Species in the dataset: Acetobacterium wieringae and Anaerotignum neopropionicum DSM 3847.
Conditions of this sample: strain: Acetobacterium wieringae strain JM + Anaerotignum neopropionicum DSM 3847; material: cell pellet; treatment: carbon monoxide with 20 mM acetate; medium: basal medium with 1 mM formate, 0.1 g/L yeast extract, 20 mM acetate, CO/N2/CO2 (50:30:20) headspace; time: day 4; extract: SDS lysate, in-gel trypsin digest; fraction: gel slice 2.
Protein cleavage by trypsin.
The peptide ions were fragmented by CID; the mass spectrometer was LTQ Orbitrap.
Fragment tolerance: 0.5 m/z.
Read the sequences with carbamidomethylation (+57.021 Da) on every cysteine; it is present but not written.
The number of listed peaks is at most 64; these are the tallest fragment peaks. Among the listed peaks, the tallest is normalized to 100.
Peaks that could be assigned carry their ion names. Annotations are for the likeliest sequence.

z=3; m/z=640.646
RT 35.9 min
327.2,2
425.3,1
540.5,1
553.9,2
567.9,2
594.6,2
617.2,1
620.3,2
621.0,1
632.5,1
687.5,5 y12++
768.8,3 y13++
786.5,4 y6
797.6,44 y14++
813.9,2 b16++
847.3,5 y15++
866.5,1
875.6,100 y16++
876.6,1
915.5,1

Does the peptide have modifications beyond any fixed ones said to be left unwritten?
No, there is none to report.

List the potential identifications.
{"AVGVGYDASKGEFVDMFK": "confident"}